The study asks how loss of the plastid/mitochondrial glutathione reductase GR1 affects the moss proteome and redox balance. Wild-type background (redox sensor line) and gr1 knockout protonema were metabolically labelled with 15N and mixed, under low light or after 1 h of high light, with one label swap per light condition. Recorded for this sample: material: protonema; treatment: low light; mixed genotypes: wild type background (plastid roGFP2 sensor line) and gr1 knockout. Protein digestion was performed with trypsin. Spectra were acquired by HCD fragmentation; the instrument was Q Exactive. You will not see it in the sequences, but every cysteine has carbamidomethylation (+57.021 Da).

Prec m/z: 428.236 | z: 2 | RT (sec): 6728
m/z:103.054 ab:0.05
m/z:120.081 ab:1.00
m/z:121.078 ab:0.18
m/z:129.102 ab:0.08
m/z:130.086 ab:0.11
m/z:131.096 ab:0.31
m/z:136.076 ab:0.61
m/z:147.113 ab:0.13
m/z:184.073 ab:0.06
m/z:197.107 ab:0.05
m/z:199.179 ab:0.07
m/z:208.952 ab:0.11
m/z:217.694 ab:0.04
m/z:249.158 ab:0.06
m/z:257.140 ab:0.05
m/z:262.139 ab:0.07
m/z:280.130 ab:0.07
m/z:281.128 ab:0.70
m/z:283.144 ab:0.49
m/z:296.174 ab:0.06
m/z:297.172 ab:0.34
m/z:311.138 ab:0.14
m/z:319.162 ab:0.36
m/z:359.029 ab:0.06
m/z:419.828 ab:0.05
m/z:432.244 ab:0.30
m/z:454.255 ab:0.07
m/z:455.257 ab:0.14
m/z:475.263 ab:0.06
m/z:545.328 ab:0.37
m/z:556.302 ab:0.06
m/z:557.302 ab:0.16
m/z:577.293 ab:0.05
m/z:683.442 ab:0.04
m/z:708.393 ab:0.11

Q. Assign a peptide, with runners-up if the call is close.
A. FYIIGDK
Estimated confidence: 99%

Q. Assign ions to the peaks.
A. immonium F (120.081); y1-H2O (129.102); y1-NH3 (130.086); immonium Y (136.076); y1 (147.113); y2 (262.139); a2 (283.144); b2 (311.138); y3 (319.162); y4 (432.244); y5 (545.328); y6 (708.393)

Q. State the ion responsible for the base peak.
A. For m/z 120.081, the assignment is immonium F: the immonium ion of phenylalanine.